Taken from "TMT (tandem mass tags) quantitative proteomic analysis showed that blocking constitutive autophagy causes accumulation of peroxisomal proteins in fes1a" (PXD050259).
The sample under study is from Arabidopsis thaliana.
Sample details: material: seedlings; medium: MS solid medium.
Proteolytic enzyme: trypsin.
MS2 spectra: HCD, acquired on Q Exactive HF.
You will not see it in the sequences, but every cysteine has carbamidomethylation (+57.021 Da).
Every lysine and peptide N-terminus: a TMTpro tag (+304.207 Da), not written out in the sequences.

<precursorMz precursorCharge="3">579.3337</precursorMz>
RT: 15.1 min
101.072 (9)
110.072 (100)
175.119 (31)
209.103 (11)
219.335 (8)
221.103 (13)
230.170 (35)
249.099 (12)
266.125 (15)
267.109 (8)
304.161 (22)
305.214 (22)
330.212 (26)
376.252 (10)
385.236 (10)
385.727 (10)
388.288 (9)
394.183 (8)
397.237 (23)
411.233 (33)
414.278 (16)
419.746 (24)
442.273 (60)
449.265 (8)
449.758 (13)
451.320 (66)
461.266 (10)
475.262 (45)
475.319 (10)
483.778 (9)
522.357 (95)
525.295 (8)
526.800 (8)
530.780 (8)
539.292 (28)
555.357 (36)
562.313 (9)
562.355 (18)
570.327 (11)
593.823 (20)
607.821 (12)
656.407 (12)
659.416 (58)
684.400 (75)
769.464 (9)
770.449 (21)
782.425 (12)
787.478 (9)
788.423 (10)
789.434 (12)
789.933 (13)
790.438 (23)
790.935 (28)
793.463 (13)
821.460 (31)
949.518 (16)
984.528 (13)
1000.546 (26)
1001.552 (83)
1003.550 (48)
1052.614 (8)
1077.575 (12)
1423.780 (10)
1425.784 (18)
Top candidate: HLEHQQHAK (prob. 0.99)
Modifications: only the fixed ones
Chemical formula: C64[13C]14H124N20[15N]4O20
Bonds covered: 8 of 8
Protein match: AT4g30010/F6G3_40 (At4g30010, Q9SZV4)
Protein positions: 77-85
Organism: Arabidopsis thaliana
Neutral mass: 1734.979 Da
What each peak is:
m/z 101.072: imm(Q)
m/z 110.072: imm(H)
m/z 209.103: int(HA)
m/z 249.099: int(EH-H2O)
m/z 266.125: int(HQ)
m/z 267.109: int(EH)
m/z 305.214: cleaved tag
m/z 330.212: y3^2+
m/z 385.727: y4-NH3^2+
m/z 394.183: int(HQQ)
m/z 411.233: b4^2+
m/z 414.278: a1
m/z 442.273: b1
m/z 449.758: y5-NH3^2+
m/z 451.320: y1
m/z 475.262: b5^2+
m/z 522.357: y2
m/z 526.800: y6^2+
m/z 530.780: b6-NH3^2+
m/z 539.292: b6^2+
m/z 555.357: b2
m/z 607.821: b7^2+
m/z 656.407: a3
m/z 659.416: y3
m/z 684.400: b3
m/z 769.464: y4-H2O
m/z 770.449: y4-NH3
m/z 787.478: y4
m/z 793.463: a4
m/z 821.460: b4
m/z 949.518: b5
m/z 1077.575: b6